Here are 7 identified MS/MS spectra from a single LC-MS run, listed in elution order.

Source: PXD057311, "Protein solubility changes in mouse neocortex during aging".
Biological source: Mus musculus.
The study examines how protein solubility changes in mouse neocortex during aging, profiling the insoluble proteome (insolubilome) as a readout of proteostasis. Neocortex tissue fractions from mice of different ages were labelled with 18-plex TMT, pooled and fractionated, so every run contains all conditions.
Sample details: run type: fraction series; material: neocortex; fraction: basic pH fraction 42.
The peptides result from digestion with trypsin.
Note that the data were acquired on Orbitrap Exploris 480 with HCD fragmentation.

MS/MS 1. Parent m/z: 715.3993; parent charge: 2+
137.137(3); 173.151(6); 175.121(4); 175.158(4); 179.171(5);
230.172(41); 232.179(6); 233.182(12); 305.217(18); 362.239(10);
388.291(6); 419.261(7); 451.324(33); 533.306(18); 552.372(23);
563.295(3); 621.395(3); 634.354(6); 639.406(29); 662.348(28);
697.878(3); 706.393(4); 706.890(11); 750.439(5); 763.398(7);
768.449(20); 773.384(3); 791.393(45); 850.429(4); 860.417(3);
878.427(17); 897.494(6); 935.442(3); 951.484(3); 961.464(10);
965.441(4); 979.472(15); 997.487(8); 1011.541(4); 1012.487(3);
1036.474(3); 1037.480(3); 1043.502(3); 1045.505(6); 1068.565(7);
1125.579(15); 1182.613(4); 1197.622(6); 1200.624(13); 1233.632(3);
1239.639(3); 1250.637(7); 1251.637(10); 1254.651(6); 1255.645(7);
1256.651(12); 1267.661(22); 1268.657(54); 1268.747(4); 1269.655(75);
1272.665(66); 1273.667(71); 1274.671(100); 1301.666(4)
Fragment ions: {"451.324": "y1 +K(tmtpro)", "552.372": "y2 +T", "639.406": "y3 +S", "768.449": "y4 +E", "897.494": "y5 +E", "1011.541": "y6 +N", "1068.565": "y7 +G", "362.239": "b1 +(tmtpro)-G", "419.261": "b2 +G", "533.306": "b3 +N", "662.348": "b4 +E", "791.393": "b5 +E", "878.427": "b6 +S", "979.472": "b7 +T", "621.395": "y3-H2O", "750.439": "y4-H2O", "773.384": "b5-H2O", "860.417": "b6-H2O", "961.464": "b7-H2O", "634.354": "a4", "763.398": "a5", "850.429": "a6", "951.484": "a7", "706.393": "p-H2O^2", "706.890": "p-NH3^2", "305.217": "tag ion"}
Likeliest peptide: (tmtpro)-GGNEESTK(tmtpro) - very strong
Matched intensity: 36% | Protein's organism: Mus musculus

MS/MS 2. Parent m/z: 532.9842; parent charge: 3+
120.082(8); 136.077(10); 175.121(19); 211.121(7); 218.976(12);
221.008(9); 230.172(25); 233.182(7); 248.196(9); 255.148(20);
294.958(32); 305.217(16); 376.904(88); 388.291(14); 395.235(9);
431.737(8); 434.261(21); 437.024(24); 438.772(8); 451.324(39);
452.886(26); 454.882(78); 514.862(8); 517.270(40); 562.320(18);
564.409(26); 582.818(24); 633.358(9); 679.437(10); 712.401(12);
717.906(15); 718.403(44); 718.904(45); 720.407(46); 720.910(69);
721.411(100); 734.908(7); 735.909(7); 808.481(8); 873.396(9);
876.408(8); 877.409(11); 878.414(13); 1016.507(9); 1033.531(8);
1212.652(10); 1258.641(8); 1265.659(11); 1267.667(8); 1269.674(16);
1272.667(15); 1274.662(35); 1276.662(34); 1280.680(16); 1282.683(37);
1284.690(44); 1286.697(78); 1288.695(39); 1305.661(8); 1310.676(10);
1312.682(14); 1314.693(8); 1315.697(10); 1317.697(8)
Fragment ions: {"451.324": "y1 +K(tmtpro)", "564.409": "y2 +L", "679.437": "y3 +D", "808.481": "y4 +E", "434.261": "b1 +(tmtpro)-E", "562.320": "b2 +Q", "633.358": "b3 +A", "395.235": "b4^2 +R", "1033.531": "b6 +ED", "517.270": "b6^2", "1016.507": "b6-NH3", "305.217": "tag ion"}
Likeliest peptide: (tmtpro)-EQAREDLK(tmtpro) - strong
Matched intensity: 15%

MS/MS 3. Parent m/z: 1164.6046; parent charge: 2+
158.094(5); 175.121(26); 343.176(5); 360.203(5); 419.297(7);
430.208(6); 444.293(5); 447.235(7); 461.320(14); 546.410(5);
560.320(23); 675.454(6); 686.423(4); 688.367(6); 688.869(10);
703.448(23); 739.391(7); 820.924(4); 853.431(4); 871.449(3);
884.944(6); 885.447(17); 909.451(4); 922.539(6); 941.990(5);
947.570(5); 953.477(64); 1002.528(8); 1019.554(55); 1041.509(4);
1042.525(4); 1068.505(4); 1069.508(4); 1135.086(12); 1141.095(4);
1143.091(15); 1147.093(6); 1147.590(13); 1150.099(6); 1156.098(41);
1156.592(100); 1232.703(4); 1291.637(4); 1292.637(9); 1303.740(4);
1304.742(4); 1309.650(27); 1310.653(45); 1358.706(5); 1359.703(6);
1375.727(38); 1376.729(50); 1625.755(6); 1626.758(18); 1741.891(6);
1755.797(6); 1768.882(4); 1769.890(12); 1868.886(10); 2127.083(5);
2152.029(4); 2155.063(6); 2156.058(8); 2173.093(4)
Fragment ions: {"175.121": "y1 +R", "360.203": "y4 +GGA", "447.235": "y5 +S", "560.320": "y6 +L", "953.477": "y9 +TYE", "1068.505": "y10 +D", "1309.650": "y12 +QI", "1625.755": "y16", "461.320": "b1 +(tmtpro)-R", "703.448": "b3 +IE", "1019.554": "b7", "1375.727": "b10 +QID", "688.367": "b10^2", "1768.882": "b13 +TYE", "884.944": "b13^2", "158.094": "y1-NH3", "343.176": "y4-NH3", "430.208": "y5-NH3", "1291.637": "y12-H2O", "686.423": "b3-NH3", "1002.528": "b7-NH3", "1358.706": "b10-NH3", "546.410": "a2", "675.454": "a3", "1156.098": "p-NH3^2", "688.869": "b10^2 iso1", "1069.508": "y10 iso1", "1156.592": "p-NH3^2 iso1", "1359.703": "b10-NH3 iso1", "1376.729": "b10 iso1"}
Likeliest peptide: (tmtpro)-RIEGSGDQIDTYELSGGAR - very strong
Matched intensity: 67% | Protein's organism: Mus musculus

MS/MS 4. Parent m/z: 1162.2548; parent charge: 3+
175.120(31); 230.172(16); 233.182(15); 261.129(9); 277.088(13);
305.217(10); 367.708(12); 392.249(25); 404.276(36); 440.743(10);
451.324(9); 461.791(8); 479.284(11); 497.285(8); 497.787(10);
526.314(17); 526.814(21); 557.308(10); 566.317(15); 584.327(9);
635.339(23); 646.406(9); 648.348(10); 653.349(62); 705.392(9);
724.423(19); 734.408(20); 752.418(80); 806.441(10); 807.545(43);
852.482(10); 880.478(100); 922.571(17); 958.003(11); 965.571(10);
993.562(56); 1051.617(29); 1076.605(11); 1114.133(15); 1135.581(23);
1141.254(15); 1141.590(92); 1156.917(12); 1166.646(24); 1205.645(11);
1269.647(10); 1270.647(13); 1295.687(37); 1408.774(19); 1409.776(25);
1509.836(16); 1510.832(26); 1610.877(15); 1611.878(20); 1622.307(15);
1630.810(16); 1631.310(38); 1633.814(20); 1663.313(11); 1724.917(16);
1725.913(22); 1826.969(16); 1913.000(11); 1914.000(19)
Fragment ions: {"175.120": "y1 +R", "807.545": "y4 +TK(tmtpro)V", "404.276": "y4^2", "922.571": "y5 +D", "461.791": "y5^2", "1051.617": "y6 +E", "526.314": "y6^2", "1166.646": "y7 +D", "1295.687": "y8 +E", "648.348": "y8^2", "1408.774": "y9 +I", "1509.836": "y10 +T", "1610.877": "y11 +T", "1724.917": "y12 +N", "1913.000": "y14 +ST", "392.249": "b1 +(tmtpro)-S", "479.284": "b2 +S", "566.317": "b3 +S", "653.349": "b4 +S", "752.418": "b5 +V", "880.478": "b6 +Q", "993.562": "b7 +L", "1269.647": "b9 +M(ox)E", "635.339": "b4-H2O", "734.408": "b5-H2O", "1076.605": "b8-CH4SO", "1205.645": "b9-CH4SO", "724.423": "a5", "852.482": "a6", "965.571": "a7", "261.129": "internal LM(ox)", "277.088": "internal M(ox)E", "305.217": "tag ion", "526.814": "y6^2 iso1", "1270.647": "b9 iso1", "1409.776": "y9 iso1", "1510.832": "y10 iso1", "1611.878": "y11 iso1", "1725.913": "y12 iso1", "1914.000": "y14 iso1"}
Likeliest peptide: (tmtpro)-SSSSVQLM(ox)ESSESTNTTIEDEDTK(tmtpro)VR - very strong
Matched intensity: 70% | Protein's organism: Mus musculus

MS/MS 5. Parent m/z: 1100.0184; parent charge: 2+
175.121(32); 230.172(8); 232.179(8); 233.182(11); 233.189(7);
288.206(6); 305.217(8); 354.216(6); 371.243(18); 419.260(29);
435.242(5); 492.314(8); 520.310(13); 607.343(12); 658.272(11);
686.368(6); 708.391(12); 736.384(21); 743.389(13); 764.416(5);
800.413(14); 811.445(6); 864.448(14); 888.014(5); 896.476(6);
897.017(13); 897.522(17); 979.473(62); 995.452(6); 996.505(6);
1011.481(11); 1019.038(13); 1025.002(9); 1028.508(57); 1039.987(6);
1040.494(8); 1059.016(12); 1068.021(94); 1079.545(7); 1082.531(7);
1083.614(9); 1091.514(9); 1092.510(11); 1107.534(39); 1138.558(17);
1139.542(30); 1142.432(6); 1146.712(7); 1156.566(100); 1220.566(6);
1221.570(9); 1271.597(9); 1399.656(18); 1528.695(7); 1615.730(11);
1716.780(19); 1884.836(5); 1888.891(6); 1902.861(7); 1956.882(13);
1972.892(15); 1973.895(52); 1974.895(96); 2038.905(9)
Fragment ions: {"175.121": "y1 +R", "288.206": "y2 +I", "435.242": "y3 +M(ox)", "995.452": "y8", "1092.510": "y9 +P", "1220.566": "y10 +Q", "419.260": "b1 +(tmtpro)-N", "520.310": "b2 +T", "607.343": "b3 +S", "736.384": "b4 +E", "864.448": "b5 +Q", "979.473": "b6 +D", "1107.534": "b7 +Q", "371.243": "y3-CH4SO", "686.368": "y5-CH4SO", "743.389": "y6-CH4SO", "800.413": "y7-CH4SO", "1028.508": "y9-CH4SO", "1156.566": "y10-CH4SO", "1271.597": "y11-CH4SO", "1399.656": "y12-CH4SO", "1528.695": "y13-CH4SO", "1615.730": "y14-CH4SO", "1716.780": "y15-CH4SO", "492.314": "a2", "708.391": "a4", "1079.545": "a7", "1068.021": "p-CH4SO^2", "1091.514": "p-NH3^2", "658.272": "internal PMGGWE", "305.217": "tag ion"}
Likeliest peptide: (tmtpro)-NTSEQDQPMGGWEM(ox)IR - strong
Matched intensity: 60% | Protein's organism: Mus musculus

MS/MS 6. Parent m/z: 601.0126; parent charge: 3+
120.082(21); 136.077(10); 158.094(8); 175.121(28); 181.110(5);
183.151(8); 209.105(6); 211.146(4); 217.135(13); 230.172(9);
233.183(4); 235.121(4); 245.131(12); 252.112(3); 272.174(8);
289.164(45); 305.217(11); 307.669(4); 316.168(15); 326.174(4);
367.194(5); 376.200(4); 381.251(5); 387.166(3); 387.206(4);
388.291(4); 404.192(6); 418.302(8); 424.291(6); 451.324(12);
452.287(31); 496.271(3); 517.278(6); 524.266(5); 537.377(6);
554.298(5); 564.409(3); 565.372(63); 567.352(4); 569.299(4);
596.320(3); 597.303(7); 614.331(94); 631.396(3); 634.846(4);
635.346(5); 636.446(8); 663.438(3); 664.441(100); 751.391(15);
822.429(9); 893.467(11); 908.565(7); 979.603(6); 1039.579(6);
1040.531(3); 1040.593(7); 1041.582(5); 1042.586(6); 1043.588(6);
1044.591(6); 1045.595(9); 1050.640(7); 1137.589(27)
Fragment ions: {"175.121": "y1 +R", "289.164": "y3 +GG", "404.192": "y4 +D", "517.278": "y5 +L", "614.331": "y6 +P", "307.669": "y6^2", "751.391": "y7 +H", "376.200": "y7^2", "822.429": "y8 +A", "893.467": "y9 +A", "1040.531": "y10 +F", "1137.589": "y11 +P", "569.299": "y11^2", "452.287": "b1 +(tmtpro)-F", "565.372": "b2 +L", "664.441": "b3 +V", "908.565": "b5 +PF", "979.603": "b6 +A", "1050.640": "b7 +A", "158.094": "y1-NH3", "387.166": "y4-NH3", "596.320": "y6-H2O", "597.303": "y6-NH3", "367.194": "y7-H2O^2", "424.291": "a1", "537.377": "a2", "636.446": "a3", "181.110": "internal AH-CO", "183.151": "internal PL-CO", "209.105": "internal AH", "211.146": "internal PL", "217.135": "internal PF-CO", "235.121": "internal HP", "245.131": "internal PF", "316.168": "internal PFA", "326.174": "internal PLD", "387.206": "internal PFAA", "524.266": "internal PFAAH", "120.082": "imm F", "305.217": "tag ion"}
Likeliest peptide: (tmtpro)-FLVPFAAHPLDGGR - very strong
Matched intensity: 82% | Protein's organism: Mus musculus

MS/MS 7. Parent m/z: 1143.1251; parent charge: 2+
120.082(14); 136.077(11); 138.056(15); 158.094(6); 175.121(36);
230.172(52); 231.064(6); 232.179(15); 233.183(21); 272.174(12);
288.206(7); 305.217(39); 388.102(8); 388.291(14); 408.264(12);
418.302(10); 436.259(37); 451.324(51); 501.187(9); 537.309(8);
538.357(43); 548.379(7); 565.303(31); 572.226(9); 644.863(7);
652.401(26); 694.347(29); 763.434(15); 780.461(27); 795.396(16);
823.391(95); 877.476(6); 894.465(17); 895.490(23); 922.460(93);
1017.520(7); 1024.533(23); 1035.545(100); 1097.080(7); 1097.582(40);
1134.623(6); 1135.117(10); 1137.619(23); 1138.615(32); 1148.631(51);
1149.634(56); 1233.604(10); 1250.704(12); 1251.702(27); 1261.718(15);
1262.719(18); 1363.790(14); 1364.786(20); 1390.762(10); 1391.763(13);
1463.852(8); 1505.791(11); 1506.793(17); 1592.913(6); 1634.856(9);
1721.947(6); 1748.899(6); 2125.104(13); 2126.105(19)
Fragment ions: {"451.324": "y1 +K(tmtpro)", "538.357": "y2 +S", "652.401": "y3 +N", "780.461": "y4 +Q", "895.490": "y5 +D", "1024.533": "y6 +E", "1137.619": "y7 +L", "1250.704": "y8 +L", "1363.790": "y9 +L", "436.259": "b1 +(tmtpro)-M", "565.303": "b2 +E", "694.347": "b3 +E", "823.391": "b4 +E", "922.460": "b5 +V", "1035.545": "b6 +L", "1148.631": "b7 +L", "1261.718": "b8 +L", "1390.762": "b9 +E", "1505.791": "b10 +D", "763.434": "y4-NH3", "877.476": "y5-H2O", "408.264": "a1", "537.309": "a2", "795.396": "a4", "894.465": "a5", "305.217": "tag ion", "1149.634": "b7 iso1", "1262.719": "b8 iso1", "1364.786": "y9 iso1", "1391.763": "b9 iso1", "1506.793": "b10 iso1"}
Likeliest peptide: (tmtpro)-MEEEVLLLEDQNSK(tmtpro) - very strong
Matched intensity: 67% | Protein's organism: Mus musculus